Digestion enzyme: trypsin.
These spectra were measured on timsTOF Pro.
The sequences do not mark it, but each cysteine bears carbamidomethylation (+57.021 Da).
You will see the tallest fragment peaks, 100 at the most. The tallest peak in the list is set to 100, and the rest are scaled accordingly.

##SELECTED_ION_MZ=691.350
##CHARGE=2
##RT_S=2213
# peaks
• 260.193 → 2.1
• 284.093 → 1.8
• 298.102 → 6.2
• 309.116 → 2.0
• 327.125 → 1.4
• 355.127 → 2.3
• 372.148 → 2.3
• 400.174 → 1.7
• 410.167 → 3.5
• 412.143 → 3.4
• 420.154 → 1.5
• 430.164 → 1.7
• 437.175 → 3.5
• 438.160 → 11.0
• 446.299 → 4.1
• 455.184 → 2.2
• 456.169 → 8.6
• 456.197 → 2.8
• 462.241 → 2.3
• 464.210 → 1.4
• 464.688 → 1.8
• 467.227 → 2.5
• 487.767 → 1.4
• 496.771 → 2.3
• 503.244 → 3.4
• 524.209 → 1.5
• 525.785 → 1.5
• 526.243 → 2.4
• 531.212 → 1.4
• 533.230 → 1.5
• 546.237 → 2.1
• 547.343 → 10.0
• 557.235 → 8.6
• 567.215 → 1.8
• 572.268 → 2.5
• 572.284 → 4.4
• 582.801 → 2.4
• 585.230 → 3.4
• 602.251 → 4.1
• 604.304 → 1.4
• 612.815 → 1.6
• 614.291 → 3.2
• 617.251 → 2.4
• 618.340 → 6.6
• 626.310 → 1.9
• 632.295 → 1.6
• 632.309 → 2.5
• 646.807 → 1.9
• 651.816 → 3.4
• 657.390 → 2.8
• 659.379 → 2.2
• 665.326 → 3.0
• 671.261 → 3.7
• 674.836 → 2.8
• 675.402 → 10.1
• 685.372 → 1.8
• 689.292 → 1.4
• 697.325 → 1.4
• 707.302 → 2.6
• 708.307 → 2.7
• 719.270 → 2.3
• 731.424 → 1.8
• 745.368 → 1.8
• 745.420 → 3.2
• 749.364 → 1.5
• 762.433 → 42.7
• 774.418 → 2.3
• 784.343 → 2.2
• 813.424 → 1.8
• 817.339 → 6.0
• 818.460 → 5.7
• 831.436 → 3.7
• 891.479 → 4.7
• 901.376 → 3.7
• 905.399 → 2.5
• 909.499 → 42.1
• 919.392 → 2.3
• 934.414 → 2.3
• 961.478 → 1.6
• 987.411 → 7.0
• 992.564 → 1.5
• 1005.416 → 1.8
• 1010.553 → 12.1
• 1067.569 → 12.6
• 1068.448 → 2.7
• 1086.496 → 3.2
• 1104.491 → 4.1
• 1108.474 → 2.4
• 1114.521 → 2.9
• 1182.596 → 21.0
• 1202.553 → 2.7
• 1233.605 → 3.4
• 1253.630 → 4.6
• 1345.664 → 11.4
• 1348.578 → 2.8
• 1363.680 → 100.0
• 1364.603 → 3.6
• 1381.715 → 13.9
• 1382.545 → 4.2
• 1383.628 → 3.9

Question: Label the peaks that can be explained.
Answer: 260.193 y2; 298.102 b3-NH3; 355.127 b4-NH3; 372.148 b4; 446.299 y4; 455.184 b5-H2O; 456.169 b5-NH3; 464.210 internal TFSQ; 496.771 y9-H2O++; 547.343 y5; 582.801 y11-H2O++; 602.251 b6-H2O; 657.390 y6-H2O; 675.402 y6; 689.292 b7-H2O; 707.302 b7; 762.433 y7; 817.339 b8-H2O; 891.479 y8-H2O; 909.499 y8; 1005.416 b10-H2O; 1010.553 y9; 1067.569 y10; 1104.491 b11-H2O; 1182.596 y11; 1253.630 y12

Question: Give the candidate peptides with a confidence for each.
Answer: QADGTFSQTSVLK
Match probability: 99%

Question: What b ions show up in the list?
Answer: b4 and b7.

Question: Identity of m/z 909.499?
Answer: Ion: y8. m/z: 909.499. Corresponds to the last 8 residues (FSQTSVLK), charge 1+.